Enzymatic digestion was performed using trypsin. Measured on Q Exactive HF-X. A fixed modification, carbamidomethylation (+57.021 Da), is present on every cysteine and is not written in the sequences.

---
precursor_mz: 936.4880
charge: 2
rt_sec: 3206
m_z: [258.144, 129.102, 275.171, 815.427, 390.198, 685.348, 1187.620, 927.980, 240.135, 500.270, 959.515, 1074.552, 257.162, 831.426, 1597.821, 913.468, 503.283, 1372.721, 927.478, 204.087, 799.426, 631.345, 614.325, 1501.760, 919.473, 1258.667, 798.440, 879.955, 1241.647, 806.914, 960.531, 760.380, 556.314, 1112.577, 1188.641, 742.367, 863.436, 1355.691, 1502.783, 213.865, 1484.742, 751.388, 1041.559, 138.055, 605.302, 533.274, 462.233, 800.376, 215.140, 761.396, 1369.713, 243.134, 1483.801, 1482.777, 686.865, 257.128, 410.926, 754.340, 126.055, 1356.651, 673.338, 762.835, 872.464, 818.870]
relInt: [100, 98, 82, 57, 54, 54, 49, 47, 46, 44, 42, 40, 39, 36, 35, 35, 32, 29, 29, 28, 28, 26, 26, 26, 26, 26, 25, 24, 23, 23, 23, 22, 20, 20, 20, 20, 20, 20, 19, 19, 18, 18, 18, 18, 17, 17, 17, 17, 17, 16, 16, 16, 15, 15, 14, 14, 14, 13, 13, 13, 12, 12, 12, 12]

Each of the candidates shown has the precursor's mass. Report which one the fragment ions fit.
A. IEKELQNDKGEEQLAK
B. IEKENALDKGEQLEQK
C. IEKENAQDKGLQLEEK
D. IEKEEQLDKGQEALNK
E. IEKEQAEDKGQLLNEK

Choose B, IEKENALDKGEQLEQK. Number of matched b and y ions: 9 for A, 22 for B, 13 for C, 9 for D and 14 for E.

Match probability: 0.99
Fragment ions: y2 at 275.171 | y7 at 831.426 | y8 at 959.515 | y9 at 1074.552 | y10 at 1187.620 | y11 at 1258.667 | y12 at 1372.721 | y12++ at 686.865 | y13 at 1501.760 | y13++ at 751.388 | y14++ at 815.427 | y15++ at 879.955 | b2 at 243.134 | b4 at 500.270 | b5 at 614.325 | b6 at 685.348 | b7 at 798.440 | b8 at 913.468 | b9 at 1041.559 | b12 at 1355.691 | b14 at 1597.821 | b14++ at 799.426 | b15++ at 863.436 | y1-H2O at 129.102 | y2-H2O at 257.162 | y2-NH3 at 258.144 | y11-NH3 at 1241.647 | y13-NH3 at 1484.742 | y13-H2O++ at 742.367 | y14-NH3++ at 806.914 | b11-H2O++ at 605.302 | a2 at 215.140 | p-H2O++ at 927.478 | p-NH3++ at 927.980